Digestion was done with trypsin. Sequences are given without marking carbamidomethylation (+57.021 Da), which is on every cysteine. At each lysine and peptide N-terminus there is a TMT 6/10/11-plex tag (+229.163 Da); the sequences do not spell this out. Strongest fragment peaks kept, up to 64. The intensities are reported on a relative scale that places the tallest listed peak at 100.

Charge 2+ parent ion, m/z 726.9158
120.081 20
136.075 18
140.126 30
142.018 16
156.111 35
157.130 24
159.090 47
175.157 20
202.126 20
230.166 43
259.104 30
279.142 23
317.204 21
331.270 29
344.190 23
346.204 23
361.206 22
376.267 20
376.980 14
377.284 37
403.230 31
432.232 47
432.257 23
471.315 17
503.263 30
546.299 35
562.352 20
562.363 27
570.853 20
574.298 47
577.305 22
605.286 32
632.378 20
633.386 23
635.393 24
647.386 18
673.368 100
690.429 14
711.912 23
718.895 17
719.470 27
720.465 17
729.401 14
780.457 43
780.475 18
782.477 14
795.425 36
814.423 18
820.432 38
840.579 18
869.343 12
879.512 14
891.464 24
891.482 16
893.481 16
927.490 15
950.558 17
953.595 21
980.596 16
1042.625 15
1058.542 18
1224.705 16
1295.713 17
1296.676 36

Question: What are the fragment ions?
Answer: y1+ 376.27, y2+ 562.35, y3+ 633.39, y4+ 780.46, y5+ 879.51, y6+ 950.56, b2+ 432.23, b3+ 503.26, b4+ 574.30, b5+ 673.37, b6+ 820.43, b7+ 891.48, y8-NH3++ 546.30, a1+ 317.20, imm. F 120.08, imm. W 159.09

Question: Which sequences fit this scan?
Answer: DSAAVFAWK
Confidence in the match: near certain
Next best: nothing close

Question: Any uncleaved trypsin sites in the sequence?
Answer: No site was missed.

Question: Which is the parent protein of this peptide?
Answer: Adenosylhomocysteinase (HaLaN_26700, A0A6A0A6R6, Haematococcus lacustris), residues 109 to 117; the same sequence is also encoded elsewhere (other genes: 1).

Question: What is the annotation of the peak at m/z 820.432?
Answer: m/z 820.432, ion b6+, the first 6 residues (DSAAVF), charge 1+.

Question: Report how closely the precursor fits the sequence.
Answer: The m/z should be 726.9162 in theory, so the error is -0.5 ppm.